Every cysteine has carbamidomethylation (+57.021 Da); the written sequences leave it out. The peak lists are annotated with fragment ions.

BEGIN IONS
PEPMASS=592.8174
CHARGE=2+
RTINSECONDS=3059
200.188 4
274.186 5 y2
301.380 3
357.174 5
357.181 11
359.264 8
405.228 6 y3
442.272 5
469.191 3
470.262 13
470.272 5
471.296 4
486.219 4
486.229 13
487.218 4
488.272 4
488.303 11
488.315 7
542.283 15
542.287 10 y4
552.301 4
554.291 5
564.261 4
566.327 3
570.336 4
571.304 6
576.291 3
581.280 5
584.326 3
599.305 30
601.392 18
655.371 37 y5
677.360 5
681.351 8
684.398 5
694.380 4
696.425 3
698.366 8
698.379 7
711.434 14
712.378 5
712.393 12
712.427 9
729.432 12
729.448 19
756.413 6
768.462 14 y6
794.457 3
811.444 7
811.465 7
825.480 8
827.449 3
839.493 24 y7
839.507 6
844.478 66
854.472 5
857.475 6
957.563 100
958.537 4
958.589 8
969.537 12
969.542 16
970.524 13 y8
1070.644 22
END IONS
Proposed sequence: DVMAILHMVR
Est. probability: 0.99
Could also be: nothing close
Modifications: none | Calculated mass: 1183.6206 Da | Precursor mass error: -0.3 ppm | Intensity explained: 15% | Backbone bonds with an ion: 7 of 9 | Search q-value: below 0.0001 | Observed mass: 1183.620 Da
Apparently also in the isolation window: LLLDQIELVK (2+, m/z 592.37): y3 359.264, y5 601.392, b6 696.425, y6 729.448, y7 844.478, y8 957.563, y9 1070.644

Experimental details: The sample was sourced from Chryseobacterium nematophagum. Sample conditions: material: culture supernatant (secreted proteins); time: overnight culture; extract: TCA precipitation. The protein sample was treated with trypsin for digestion. The mass spectrometer used for acquisition was timsTOF HT.